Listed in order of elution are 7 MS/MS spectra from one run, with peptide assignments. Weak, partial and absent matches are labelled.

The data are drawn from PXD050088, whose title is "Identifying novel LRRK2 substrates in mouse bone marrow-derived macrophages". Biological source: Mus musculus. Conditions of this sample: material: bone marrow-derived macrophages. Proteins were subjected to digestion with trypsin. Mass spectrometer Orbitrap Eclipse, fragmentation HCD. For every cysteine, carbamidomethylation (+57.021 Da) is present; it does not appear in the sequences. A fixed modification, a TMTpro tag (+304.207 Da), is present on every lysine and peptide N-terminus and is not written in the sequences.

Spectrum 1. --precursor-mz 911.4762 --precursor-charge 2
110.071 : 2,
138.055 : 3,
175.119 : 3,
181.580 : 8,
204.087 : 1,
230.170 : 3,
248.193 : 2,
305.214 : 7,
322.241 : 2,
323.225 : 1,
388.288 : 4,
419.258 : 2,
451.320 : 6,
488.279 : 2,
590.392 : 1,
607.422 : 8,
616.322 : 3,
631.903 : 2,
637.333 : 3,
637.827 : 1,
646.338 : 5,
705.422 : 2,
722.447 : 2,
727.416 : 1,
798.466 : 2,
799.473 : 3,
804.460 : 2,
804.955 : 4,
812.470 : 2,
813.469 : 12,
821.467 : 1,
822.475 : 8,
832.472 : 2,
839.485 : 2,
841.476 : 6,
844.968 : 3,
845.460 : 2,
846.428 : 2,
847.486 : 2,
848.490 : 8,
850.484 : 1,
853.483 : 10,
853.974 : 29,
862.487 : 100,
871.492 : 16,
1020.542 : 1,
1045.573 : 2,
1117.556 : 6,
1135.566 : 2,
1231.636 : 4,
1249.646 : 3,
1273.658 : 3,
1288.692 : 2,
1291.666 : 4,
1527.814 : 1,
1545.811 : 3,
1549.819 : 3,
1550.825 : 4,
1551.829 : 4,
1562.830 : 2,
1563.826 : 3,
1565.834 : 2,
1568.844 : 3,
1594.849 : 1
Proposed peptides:
- NS[+79.9663]ASAERDRK (confidence 60%)
- NSAS[+79.9663]AERDRK (confidence 35%)
Peaks accounted for (top candidate): 451.320 = y1, 607.422 = y2, 722.447 = y3, 419.258 = b1, 590.392 = y2-NH3, 705.422 = y3-NH3, 488.279 = b2-H3PO4, 646.338 = b4-H3PO4, 846.428 = b6-H3PO4, 1117.556 = b8-H3PO4, 1273.658 = b9-H3PO4, 637.333 = b9-H3PO4^2, 862.487 = prec-H3PO4^2, 305.214 = tag ion

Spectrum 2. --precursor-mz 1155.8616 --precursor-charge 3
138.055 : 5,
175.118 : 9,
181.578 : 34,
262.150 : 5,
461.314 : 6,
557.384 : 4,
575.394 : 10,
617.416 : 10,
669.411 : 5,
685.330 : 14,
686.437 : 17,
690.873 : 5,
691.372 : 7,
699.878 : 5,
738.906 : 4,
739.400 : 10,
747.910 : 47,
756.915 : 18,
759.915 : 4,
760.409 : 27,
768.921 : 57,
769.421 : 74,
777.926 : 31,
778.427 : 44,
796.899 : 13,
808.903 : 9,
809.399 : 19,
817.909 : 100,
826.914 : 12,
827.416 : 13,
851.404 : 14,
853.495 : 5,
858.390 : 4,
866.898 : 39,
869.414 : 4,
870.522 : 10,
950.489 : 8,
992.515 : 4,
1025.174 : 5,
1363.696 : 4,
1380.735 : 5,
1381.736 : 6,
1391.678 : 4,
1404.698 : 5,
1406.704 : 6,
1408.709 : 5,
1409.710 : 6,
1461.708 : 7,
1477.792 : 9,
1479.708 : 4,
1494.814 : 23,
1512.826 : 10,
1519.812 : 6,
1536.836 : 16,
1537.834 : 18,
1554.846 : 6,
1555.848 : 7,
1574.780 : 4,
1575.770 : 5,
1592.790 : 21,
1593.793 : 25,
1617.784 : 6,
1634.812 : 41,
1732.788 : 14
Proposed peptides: unassigned

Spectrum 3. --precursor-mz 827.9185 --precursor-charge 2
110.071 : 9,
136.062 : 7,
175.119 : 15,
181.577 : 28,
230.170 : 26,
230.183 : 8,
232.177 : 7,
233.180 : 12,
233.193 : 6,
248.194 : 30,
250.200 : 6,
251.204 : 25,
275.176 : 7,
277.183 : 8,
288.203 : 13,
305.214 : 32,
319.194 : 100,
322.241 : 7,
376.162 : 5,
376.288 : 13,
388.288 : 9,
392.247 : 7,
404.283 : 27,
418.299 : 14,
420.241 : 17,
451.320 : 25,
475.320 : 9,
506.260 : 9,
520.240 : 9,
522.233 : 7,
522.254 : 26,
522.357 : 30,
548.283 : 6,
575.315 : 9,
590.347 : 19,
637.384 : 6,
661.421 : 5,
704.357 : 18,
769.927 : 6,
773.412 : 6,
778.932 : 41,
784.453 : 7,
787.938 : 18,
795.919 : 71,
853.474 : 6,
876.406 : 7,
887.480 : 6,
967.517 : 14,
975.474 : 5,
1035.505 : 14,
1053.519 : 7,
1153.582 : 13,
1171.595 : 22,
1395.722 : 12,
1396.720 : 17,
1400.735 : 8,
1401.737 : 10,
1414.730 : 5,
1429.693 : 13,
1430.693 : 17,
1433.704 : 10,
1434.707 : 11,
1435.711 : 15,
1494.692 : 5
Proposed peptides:
- DLM[+15.9949]VGDEASELR (confidence 85%)
- anything else (confidence 15%)
Peaks accounted for: 175.119 = y1, 288.203 = y2, 575.315 = y5, 704.357 = y6, 876.406 = y8, 975.474 = y9, 420.241 = b1, 1171.595 = y11-CH4SO, 887.480 = b6-CH4SO, 392.247 = a1, 795.919 = prec-CH4SO^2, 305.214 = tag ion

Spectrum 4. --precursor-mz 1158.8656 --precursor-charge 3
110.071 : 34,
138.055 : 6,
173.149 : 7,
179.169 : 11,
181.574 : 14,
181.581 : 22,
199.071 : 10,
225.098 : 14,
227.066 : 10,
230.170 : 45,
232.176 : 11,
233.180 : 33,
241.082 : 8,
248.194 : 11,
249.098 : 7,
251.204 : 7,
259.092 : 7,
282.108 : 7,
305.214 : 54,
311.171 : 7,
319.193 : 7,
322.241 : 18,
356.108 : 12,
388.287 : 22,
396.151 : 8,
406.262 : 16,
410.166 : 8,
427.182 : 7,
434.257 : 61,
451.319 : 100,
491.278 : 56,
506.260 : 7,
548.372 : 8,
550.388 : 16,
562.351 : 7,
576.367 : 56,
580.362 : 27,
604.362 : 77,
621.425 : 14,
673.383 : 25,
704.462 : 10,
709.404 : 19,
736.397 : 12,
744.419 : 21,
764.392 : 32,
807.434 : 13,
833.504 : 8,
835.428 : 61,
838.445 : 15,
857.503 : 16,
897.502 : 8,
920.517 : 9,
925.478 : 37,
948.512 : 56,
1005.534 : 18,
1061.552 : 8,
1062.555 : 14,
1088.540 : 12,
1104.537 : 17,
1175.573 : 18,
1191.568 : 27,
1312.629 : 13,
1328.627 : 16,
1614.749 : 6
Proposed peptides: no confident match

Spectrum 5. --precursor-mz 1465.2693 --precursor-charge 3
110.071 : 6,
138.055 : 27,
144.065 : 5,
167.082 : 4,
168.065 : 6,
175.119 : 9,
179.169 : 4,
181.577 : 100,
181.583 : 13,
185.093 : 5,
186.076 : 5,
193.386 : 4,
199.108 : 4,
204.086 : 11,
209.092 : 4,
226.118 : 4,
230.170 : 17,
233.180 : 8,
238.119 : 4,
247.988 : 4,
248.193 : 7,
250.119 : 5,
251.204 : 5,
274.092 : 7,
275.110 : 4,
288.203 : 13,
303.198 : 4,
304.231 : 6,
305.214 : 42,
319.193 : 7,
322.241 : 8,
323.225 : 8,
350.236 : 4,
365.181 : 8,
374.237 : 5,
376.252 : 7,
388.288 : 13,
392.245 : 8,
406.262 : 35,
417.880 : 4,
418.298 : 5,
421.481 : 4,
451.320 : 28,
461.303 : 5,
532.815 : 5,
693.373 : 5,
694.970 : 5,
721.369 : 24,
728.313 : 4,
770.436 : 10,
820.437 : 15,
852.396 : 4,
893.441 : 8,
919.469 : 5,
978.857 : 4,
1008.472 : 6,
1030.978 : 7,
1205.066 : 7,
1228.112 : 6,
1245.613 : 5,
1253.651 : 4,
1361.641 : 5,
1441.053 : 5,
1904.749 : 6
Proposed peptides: no confident match

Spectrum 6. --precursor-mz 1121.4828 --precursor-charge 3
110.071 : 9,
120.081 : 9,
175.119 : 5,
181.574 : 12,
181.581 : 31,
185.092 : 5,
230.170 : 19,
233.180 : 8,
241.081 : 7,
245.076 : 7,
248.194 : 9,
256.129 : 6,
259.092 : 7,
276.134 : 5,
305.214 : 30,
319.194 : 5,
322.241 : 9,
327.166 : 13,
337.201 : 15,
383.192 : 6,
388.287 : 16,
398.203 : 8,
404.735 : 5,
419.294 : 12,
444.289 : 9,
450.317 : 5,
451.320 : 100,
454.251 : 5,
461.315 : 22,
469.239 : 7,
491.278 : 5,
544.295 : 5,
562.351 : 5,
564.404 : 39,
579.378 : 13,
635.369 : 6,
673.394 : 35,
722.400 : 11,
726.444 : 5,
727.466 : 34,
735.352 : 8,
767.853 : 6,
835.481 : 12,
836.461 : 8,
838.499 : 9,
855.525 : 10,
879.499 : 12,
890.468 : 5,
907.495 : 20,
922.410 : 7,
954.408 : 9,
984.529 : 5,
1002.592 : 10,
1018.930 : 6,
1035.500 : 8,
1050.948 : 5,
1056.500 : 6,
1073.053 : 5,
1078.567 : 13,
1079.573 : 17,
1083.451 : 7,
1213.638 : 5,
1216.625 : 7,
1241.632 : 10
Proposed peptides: unassigned

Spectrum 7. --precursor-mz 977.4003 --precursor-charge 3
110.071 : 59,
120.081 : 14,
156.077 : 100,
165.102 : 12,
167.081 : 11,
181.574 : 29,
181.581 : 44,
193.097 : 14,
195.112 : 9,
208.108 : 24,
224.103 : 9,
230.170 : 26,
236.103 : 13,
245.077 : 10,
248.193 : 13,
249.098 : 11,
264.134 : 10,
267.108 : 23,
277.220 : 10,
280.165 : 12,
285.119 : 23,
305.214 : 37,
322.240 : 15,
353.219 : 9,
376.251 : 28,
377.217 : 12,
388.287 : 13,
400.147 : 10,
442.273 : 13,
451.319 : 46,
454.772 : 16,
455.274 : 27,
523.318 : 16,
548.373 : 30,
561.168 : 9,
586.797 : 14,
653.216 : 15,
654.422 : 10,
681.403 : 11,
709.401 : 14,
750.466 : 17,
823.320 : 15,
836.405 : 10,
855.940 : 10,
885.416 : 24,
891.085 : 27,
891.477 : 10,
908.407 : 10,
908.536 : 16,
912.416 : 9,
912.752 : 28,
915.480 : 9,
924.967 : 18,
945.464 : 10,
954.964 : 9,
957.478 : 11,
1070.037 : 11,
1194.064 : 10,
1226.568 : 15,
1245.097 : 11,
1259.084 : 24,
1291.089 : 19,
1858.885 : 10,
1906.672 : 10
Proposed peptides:
- AFWM[+15.9949]AIGGDRDEIEGLS[+79.9663]S[+79.9663]DDEH (confidence 70%)
- anything else (confidence 30%)
Peaks accounted for: 156.077 = y1, 285.119 = y2, 400.147 = y3, 376.251 = b1, 523.318 = b2, 709.401 = b3, 267.108 = y2-H2O, 681.403 = a3, 110.071 = Imm-H, 120.081 = Imm-F, 305.214 = tag ion